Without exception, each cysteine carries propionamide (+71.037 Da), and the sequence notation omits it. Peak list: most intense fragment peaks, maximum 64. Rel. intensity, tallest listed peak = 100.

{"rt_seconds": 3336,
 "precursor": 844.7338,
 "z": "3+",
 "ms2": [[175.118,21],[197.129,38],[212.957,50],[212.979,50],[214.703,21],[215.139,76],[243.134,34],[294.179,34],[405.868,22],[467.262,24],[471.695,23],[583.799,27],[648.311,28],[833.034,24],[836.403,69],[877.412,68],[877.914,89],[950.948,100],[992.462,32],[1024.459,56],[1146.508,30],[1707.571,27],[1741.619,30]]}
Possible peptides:
1) ELELM[Oxidation]FGCQVEGDAAETPPRPR [fairly confident]
Molecular formula: C107H170N30O37S2
Calculated monoisotopic mass: 2531.1785 Da
Mass error: +0.4 ppm
Intensity explained: 55%
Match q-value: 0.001
Source protein: Dual specificity mitogen-activated protein kinase kinase 1 (MAP2K1, A0AAA9TQR1)
Residues: 270-291
Species: Bos taurus
Precursor neutral mass: 2531.180 Da
Residues whose order the peaks leave open: E1-L2, E3-L4, G7-V10, G12-P21
Fragment assignments:
* 950.948 = y_17++
* 877.914 = y_16++ isotope
* 215.139 = a_2+
* 877.412 = y_16++
* 1024.459 = y_18++
* 243.134 = b_2+
* 992.462 = y_18-CH4SO++
* 648.311 = y_12++
* 583.799 = y_11++
* 175.118 = y_1+

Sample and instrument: The material is from Bos taurus. The protease used was trypsin. The mass spectrometer used for acquisition was Q Exactive HF.